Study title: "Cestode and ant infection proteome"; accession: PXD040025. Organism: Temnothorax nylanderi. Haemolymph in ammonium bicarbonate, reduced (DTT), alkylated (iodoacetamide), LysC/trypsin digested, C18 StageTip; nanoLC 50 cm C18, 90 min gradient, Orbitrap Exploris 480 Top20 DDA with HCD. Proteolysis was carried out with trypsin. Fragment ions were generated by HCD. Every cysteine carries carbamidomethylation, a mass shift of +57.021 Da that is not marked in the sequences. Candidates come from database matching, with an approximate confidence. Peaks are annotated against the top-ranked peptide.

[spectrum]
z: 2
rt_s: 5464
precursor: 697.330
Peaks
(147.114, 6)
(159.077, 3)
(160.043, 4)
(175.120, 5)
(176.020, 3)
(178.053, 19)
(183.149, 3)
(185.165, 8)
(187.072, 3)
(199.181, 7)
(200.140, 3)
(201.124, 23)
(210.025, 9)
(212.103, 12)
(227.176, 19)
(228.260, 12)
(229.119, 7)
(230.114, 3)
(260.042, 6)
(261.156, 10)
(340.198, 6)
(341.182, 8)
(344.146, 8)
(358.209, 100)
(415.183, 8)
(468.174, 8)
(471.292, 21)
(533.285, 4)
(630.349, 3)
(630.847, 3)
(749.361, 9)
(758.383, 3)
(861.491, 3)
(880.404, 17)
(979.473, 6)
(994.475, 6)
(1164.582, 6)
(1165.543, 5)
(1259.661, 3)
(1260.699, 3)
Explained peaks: 175.120 y1, 533.285 y5, 749.361 y7, 880.404 y8, 979.473 y9, 1165.543 y11, 229.119 b2, 344.146 b3, 415.183 b4, 201.124 a2
Candidate: DIDAVMSEGLGMR
Certainty: firm, 99%
Molecular formula: C56H96N16O21S2; Monoisotopic mass: 1392.6377 Da; Matched intensity: 24%; Bonds covered: 7 of 12; Observed mass: 1392.645 Da; Stretches of unproven order: D1-I2, S7-E8, G9-M12